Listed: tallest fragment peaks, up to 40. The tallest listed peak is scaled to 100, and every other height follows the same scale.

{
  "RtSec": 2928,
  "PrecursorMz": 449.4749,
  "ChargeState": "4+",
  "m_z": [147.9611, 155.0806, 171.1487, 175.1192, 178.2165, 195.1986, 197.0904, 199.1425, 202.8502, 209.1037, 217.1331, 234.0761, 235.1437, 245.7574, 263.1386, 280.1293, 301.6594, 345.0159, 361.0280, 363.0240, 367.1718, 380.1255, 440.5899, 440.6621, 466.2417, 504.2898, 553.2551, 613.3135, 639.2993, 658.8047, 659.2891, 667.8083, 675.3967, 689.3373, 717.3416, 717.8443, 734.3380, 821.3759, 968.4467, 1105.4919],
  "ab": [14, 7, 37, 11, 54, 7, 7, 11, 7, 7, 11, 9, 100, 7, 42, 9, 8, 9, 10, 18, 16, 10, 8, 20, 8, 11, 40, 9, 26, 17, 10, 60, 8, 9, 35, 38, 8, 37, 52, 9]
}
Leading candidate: VYVVGTAHFSDDSK[GG]R (0.99)
Formula: C78H119N23O26
Theoretical neutral mass: 1793.8697 Da
Mass error: +0.5 ppm
Cleavages seen: 10 of 14
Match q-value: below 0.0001
From protein: TraB domain-containing protein (TRABD, Q9H4I3)
Protein positions: 75-89
Species: Homo sapiens
Measured neutral mass: 1793.870 Da
Order not shown by the fragments: V1-Y2, T6-A7, S13-K14
Annotated peaks: 235.1437 a2, 667.8083 y11^2+, 968.4467 y7, 263.1386 b2, 553.2551 y8^2+, 717.8443 y12^2+ 13C, 171.1487 internal VV-CO, 821.3759 y6, 717.3416 y12^2+, 639.2993 y10^2+, 658.8047 y11-H2O^2+, 367.1718 internal GTAH, 199.1425 internal VV, 504.2898 y3, 175.1192 y1, 659.2891 y11-NH3^2+, 734.3380 y5, 209.1037 internal AH

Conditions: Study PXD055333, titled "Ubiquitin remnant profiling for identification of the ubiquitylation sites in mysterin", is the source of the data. Sampled organism(s): Homo sapiens. Sample conditions: strain: HEK293T; material: cells; extract: K-ε-GG ubiquitin remnant peptide enrichment. Proteins were subjected to digestion with trypsin. Peptides were fragmented with HCD and the spectra were recorded on Orbitrap Fusion Lumos.